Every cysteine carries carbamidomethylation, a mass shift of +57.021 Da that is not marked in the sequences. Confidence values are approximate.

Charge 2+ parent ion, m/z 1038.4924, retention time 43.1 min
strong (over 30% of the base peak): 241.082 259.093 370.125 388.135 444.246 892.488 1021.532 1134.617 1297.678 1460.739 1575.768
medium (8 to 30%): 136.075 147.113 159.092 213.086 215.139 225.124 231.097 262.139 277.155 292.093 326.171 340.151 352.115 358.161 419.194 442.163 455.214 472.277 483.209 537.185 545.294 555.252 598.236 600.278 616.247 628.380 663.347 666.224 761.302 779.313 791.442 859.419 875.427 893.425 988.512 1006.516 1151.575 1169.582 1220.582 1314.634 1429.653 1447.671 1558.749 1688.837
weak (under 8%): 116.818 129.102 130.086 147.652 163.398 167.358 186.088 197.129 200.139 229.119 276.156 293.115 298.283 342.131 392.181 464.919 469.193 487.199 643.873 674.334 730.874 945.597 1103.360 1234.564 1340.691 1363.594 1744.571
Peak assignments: y(1)-H2O = 129.102, y(1)-NH3 = 130.086, imm. Y = 136.075, y(1) = 147.113, internal ID = 229.119, a(2) = 231.097, b(2)-H2O = 241.082, b(2) = 259.093, y(2) = 262.139, internal YI = 277.155, internal PLD = 326.171, internal EID-H2O = 340.151, internal EID = 358.161, b(3)-H2O = 370.125, b(3) = 388.135, internal IDY = 392.181, internal DYY = 442.163, y(4) = 472.277, b(4)-H2O = 483.209, b(5)-H2O = 598.236, b(5) = 616.247, y(5) = 628.380, y(11)²⁺ = 730.874, b(6)-H2O = 761.302, b(6) = 779.313, y(6) = 791.442, y(7) = 892.488, y(8) = 1021.532, y(9) = 1134.617, y(10) = 1297.678, y(11) = 1460.739, y(12)-NH3 = 1558.749, y(12) = 1575.768
Shortlist:
1) EEEIDYYIETYRPLDK [firm]
Modified residues: none | Theoretical neutral mass: 2074.9735 Da | Mass error: -1.6 ppm | Matched intensity: 65% | Cleavages seen: 13 of 15 | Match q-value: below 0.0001 | Protein match: dTTP/UTP pyrophosphatase (maf, A0A2A6EKM1) | Residues whose order the peaks leave open: P13-L14

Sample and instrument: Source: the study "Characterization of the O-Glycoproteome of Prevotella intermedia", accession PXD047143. The sample derives from Prevotella intermedia ATCC 25611 = DSM 20706. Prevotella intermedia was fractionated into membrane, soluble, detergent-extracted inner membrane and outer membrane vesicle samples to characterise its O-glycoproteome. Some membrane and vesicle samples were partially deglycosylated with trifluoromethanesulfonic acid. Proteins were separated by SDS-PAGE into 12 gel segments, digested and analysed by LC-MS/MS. Sample details: strain: ATCC 25611. Proteolysis was carried out with trypsin. The data come from Orbitrap Fusion Lumos.